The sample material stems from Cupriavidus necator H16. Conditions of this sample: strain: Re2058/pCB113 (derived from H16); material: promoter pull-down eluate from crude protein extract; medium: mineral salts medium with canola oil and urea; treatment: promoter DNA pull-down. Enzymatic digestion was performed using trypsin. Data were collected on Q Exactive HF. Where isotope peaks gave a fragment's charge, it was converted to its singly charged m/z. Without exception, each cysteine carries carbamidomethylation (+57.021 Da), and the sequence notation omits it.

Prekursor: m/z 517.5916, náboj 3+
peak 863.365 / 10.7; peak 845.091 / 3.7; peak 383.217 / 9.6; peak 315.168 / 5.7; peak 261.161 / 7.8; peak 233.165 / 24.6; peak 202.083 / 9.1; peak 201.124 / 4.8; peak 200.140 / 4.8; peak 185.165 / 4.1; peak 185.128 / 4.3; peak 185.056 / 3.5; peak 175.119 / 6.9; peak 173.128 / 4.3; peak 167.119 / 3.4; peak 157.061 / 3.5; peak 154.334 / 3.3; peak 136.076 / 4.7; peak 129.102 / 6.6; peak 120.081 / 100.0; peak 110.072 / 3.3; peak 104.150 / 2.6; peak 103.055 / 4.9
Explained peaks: 120.081 imm. F, 233.165 a2, 863.365 y7, 383.217 y3, 202.083 int SN, 261.161 b2, 175.119 y1, 315.168 int LSN, 201.124 int LS, 136.076 imm. Y, 173.128 int LS-CO, 110.072 imm. H
Interpretation: FLLSNLSDYDHAR (prob. 0.90)
Modifications: none
Chemical formula: C69H103N19O22
Precursor mass error: +0.3 ppm
Explained intensity: 81%
Bonds covered: 4 of 12
From protein: Isoleucine--tRNA ligase (ileS, Q0K7A0)
Species: Cupriavidus necator
Residues the ladder does not order: F1-L2, L3-L6, S7-D10, H11-A12